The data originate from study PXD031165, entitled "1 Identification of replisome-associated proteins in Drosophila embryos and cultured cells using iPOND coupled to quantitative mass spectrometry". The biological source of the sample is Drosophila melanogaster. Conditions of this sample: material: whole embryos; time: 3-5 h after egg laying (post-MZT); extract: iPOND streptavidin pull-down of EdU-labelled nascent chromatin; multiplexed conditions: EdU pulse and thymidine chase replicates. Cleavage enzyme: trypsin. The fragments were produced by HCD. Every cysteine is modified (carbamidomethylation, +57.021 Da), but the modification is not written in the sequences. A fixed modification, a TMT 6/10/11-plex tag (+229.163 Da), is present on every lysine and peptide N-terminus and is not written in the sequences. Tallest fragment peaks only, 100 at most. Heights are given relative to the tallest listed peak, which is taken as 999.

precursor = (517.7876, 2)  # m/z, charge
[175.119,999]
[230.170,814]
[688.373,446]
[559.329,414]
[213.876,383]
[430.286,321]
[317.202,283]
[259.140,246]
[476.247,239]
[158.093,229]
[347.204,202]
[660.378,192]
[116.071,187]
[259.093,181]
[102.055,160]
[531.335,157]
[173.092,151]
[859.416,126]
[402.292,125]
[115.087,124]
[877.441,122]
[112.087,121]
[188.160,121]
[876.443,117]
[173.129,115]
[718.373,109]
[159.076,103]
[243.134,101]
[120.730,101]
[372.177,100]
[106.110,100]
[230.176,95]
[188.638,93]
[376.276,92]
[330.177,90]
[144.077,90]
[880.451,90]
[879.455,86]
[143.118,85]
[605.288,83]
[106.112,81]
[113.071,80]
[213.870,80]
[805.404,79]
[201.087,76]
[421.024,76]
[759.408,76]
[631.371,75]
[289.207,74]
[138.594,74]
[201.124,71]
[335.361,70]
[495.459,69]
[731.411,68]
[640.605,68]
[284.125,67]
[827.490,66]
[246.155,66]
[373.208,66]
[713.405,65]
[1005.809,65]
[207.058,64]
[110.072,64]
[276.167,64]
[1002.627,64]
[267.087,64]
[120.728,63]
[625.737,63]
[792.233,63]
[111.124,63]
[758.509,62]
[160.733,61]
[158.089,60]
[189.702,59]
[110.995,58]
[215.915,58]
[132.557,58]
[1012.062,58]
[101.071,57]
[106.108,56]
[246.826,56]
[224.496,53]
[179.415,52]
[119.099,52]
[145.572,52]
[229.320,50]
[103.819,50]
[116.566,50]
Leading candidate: SIEEATR
Match confidence: very strong, 98%
Modified residues: only the fixed ones
Theoretical neutral mass: 1033.5607 Da
Error: -0.0 ppm
Intensity explained: 51%
Cleavages seen: 6 of 6
Labelled peaks: 102.06: imm(E), 112.09: imm(R-NH3), 158.09: y(1)-NH3, 175.12: y(1), 230.17: tag ion, 259.14: y(2)-NH3, 276.17: y(2), 289.21: a(1), 317.20: b(1), 330.18: y(3)-NH3, 347.20: y(3), 372.18: int(IEE), 402.29: a(2), 430.29: b(2), 476.25: y(4), 531.34: a(3), 559.33: b(3), 605.29: y(5), 660.38: a(4), 688.37: b(4), 718.37: y(6), 731.41: a(5), 759.41: b(5)